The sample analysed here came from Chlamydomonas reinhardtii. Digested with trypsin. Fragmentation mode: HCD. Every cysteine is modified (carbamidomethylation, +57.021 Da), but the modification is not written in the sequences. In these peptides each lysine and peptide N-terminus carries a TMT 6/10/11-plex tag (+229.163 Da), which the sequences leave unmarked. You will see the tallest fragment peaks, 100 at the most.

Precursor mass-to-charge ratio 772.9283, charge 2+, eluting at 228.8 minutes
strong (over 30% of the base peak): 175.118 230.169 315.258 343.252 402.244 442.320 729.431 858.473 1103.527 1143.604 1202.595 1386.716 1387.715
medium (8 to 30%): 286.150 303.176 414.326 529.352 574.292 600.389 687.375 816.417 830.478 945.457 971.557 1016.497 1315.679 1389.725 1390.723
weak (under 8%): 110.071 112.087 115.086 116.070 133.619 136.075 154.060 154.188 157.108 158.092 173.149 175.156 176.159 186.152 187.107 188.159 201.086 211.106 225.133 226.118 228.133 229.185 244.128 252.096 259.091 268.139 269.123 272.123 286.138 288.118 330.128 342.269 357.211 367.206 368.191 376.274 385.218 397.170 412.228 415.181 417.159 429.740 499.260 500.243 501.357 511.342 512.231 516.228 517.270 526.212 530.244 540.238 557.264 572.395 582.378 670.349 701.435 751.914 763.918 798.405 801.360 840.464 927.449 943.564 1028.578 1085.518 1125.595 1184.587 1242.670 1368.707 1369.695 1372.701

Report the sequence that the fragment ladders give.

A neutral mass of 1543.842 Da follows from the precursor at m/z 772.9283 with charge 2+.

Here is the y series, read from the C-terminus and starting from water plus a proton (19.018):
y1 175.118: +156.100 = R
y2 303.176: +128.058 = Q
y3 402.244: +99.068 = V
y4 517.270: +115.026 = D
y5 574.292: +57.022 = G
y6 687.375: +113.083 = L/I
y7 816.417: +129.042 = E
y8 945.457: +129.040 = E
y9 1016.497: +71.040 = A
y10 1103.527: +87.030 = S
y11 1202.595: +99.068 = V
Difference between MH+ and the last y ion: 342.25 = L/I with the terminal +229.16

Take a proton (1.007) as the start and read the b series from the N-terminus:
b1 343.252: +342.245 = L/I with the terminal +229.16
b2 442.320: +99.068 = V
b3 529.352: +87.032 = S
b4 600.389: +71.037 = A
b5 729.431: +129.042 = E
b6 858.473: +129.042 = E
b7 971.557: +113.084 = L/I
b8 1028.578: +57.021 = G
b9 1143.604: +115.026 = D
b10 1242.670: +99.066 = V
Last b ion to whole peptide (MH+, less water): 284.17 = possibly Q + R

Sequence matched: LVSAEEIGDVQR (theoretical mass 1543.841 Da). These steps cannot tell L from I.

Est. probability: 99%
Peak assignments: 112.087: imm R-NH3, 157.108: y1-H2O, 158.092: y1-NH3, 175.118: y1, 187.107: int(VS), 201.086: int(AE), 228.133: int(VQ), 230.169: tag ion, 259.091: int(EE), 272.123: int(GDV), 286.138: int(IGD), 286.150: y2-NH3, 288.118: int(SAE), 303.176: y2, 315.258: a1, 330.128: int(AEE), 343.252: b1, 385.218: y3-NH3, 402.244: y3, 414.326: a2, 415.181: int(EIGD), 417.159: int(SAEE), 442.320: b2, 499.260: y4-H2O, 500.243: y4-NH3, 501.357: a3, 511.342: b3-H2O, 517.270: y4, 529.352: b3, 557.264: y5-NH3, 572.395: a4, 574.292: y5, 582.378: b4-H2O, 600.389: b4, 670.349: y6-NH3, 687.375: y6, 701.435: a5, 729.431: b5, 763.918: parent-H2O++, 798.405: y7-H2O, 816.417: y7, 830.478: a6, 840.464: b6-H2O, 858.473: b6, 927.449: y8-H2O, 943.564: a7, 945.457: y8, 971.557: b7, 1016.497: y9, 1028.578: b8, 1085.518: y10-H2O, 1103.527: y10, 1125.595: b9-H2O, 1143.604: b9, 1184.587: y11-H2O, 1202.595: y11, 1242.670: b10